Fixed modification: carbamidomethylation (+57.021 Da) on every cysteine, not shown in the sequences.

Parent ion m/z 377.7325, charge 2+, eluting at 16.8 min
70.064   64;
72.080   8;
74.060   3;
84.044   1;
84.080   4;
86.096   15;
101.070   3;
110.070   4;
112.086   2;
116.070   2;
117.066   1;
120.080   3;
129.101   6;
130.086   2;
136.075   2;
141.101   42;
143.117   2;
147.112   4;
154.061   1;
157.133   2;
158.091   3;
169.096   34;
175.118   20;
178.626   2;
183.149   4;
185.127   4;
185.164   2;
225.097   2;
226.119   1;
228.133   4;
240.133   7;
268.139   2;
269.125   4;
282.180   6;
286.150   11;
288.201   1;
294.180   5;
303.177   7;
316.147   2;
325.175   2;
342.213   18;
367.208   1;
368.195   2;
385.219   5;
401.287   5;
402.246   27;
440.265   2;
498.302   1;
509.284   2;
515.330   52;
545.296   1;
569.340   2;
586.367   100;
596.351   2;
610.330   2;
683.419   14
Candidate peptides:
* APALVQR, probability 99%
PTMs: none
Elemental formula: C33H59N11O9
Precursor mass error: +1.0 ppm
Intensity explained: 85%
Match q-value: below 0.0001
Neutral mass: 753.450 Da
Order not fixed by the main ion series: none
Fragment annotation:
70.064   64 P immonium;
72.080   8 V immonium;
74.060   3 none;
84.044   1 Q-NH3 immonium;
84.080   4 none;
86.096   15 L/I immonium;
101.070   3 Q immonium;
110.070   4 none;
112.086   2 R-NH3 immonium;
116.070   2 none;
117.066   1 none;
120.080   3 none;
129.101   6 none;
130.086   2 none;
136.075   2 none;
141.101   42 a2;
143.117   2 none;
147.112   4 none;
154.061   1 none;
157.133   2 int(AL-CO);
158.091   3 y1-NH3;
169.096   34 b2;
175.118   20 y1;
178.626   2 none;
183.149   4 none;
185.127   4 int(AL);
185.164   2 none;
225.097   2 none;
226.119   1 none;
228.133   4 int(VQ);
240.133   7 b3;
268.139   2 none;
269.125   4 none;
282.180   6 int(PAL);
286.150   11 y2-NH3;
288.201   1 none;
294.180   5 none;
303.177   7 y2;
316.147   2 none;
325.175   2 none;
342.213   18 y6 2+;
367.208   1 none;
368.195   2 none;
385.219   5 y3-NH3;
401.287   5 none;
402.246   27 y3;
440.265   2 none;
498.302   1 y4-NH3;
509.284   2 none;
515.330   52 y4;
545.296   1 none;
569.340   2 y5-NH3;
586.367   100 y5;
596.351   2 none;
610.330   2 none;
683.419   14 y6

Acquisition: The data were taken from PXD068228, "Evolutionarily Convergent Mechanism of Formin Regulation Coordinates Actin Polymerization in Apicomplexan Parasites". This one is from Toxoplasma gondii ME49. The sample: strain: ME49; extract: in-gel tryptic digest. Digest: trypsin. Instrument = Orbitrap Eclipse.